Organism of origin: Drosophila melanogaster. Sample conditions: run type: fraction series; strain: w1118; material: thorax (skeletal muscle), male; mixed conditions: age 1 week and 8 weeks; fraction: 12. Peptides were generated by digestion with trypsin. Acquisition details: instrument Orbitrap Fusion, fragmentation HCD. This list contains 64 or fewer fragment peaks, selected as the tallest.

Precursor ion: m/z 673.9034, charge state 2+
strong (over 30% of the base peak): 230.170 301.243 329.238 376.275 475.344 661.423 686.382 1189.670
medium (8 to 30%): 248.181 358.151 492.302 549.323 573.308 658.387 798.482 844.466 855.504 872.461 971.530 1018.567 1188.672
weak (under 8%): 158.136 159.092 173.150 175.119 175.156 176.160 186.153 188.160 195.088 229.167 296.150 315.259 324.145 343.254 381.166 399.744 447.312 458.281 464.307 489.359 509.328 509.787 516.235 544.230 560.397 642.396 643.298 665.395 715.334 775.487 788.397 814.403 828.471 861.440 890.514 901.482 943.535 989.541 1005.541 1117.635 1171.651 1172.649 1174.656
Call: [+229.1629]-VYGHWVK[+229.1629]
Estimated confidence: secure
Elemental formula: C60[13C]8H101N13[15N]2O13
Calculated monoisotopic mass: 1345.7912 Da
Intensity explained: 74%
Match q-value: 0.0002
Organism: Drosophila melanogaster
Observed mass: 1345.792 Da
Residues whose order the peaks leave open: none
Matched peaks:
m/z 159.09: imm. W
m/z 195.09: int. GH
m/z 230.17: tag ion
m/z 296.15: int. HW-CO
m/z 301.24: a1
m/z 324.15: int. HW
m/z 329.24: b1
m/z 358.15: int. YGH
m/z 376.28: y1
m/z 381.17: int. GHW
m/z 399.74: y4^2
m/z 464.31: a2
m/z 475.34: y2
m/z 492.30: b2
m/z 509.79: y6^2
m/z 544.23: int. YGHW
m/z 549.32: b3
m/z 658.39: a4
m/z 661.42: y3
m/z 665.40: p-NH3^2
m/z 686.38: b4
m/z 798.48: y4
m/z 844.47: a5
m/z 855.50: y5
m/z 872.46: b5
m/z 943.54: a6
m/z 971.53: b6
m/z 1018.57: y6